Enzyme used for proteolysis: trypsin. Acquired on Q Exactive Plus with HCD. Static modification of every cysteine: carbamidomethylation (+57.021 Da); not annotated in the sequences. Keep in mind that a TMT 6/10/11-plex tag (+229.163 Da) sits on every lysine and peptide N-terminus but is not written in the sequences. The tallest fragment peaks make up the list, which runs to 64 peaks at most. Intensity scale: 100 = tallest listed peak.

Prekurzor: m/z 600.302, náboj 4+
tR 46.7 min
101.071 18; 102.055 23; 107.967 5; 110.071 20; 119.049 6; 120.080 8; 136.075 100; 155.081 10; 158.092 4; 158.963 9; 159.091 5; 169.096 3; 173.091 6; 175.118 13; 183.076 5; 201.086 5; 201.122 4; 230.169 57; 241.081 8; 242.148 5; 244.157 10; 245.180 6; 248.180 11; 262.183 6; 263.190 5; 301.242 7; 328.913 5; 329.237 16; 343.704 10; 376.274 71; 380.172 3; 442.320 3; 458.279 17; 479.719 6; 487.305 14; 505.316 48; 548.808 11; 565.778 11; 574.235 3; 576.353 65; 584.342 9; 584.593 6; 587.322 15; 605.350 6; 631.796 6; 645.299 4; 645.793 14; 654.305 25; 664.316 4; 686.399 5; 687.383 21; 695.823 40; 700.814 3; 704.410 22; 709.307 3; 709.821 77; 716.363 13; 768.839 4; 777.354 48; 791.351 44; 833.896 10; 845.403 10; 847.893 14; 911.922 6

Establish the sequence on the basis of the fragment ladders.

The precursor appears at m/z 600.302 with charge 4+; its neutral mass is 2397.179 Da.

The y ladder begins at 19.018 (water plus a proton) and is read from the C-terminus:
y1 376.274: +357.256 = K(+229.16)
y2 505.316: +129.042 = E
y3 576.353: +71.037 = A
y4 704.410: +128.057 = Q
From the end of the y ladder to the whole peptide (MH+): 1693.78 = an unresolved gap

Beginning at a proton (1.007), read the b ions from the N-terminus:
b1 329.237: +328.230 = V with the terminal +229.16
b2 458.279: +129.042 = E
b3 587.322: +129.043 = E
b4 716.363: +129.041 = E
b5 845.403: +129.040 = E

Between the cleavages of b 845.403 and y 704.410, by the precursor mass: 849.38 = an unresolved gap

These singly charged ions give only part of the sequence: VEEEE[849.38]QAEK.

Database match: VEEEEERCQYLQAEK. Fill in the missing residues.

Gap 849.38 -> ERC(cam)QYL (849.380)
Calculated mass 2397.189 Da; observed 2397.179 Da.

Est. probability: 0.99
Identified fragments: 101.07 is imm(Q), 102.06 is imm(E), 136.08 is imm(Y), 173.09 is internal-AE-CO, 183.08 is internal-AE-H2O, 201.09 is internal-AE, 230.17 is intact tag, 242.15 is internal-LQ, 244.16 is y2-H2O²⁺, 301.24 is a1, 329.24 is b1, 343.70 is y4-H2O²⁺, 376.27 is y1, 458.28 is b2, 487.31 is y2-H2O, 505.32 is y2, 565.78 is b7²⁺, 574.24 is internal-ERCQ, 576.35 is y3, 587.32 is b3, 645.79 is b8²⁺, 686.40 is y4-H2O, 687.38 is y4-NH3, 700.81 is b9-H2O²⁺, 704.41 is y4, 709.82 is b9²⁺, 716.36 is b4, 791.35 is b10²⁺, 845.40 is b5, 847.89 is b11²⁺, 911.92 is b12²⁺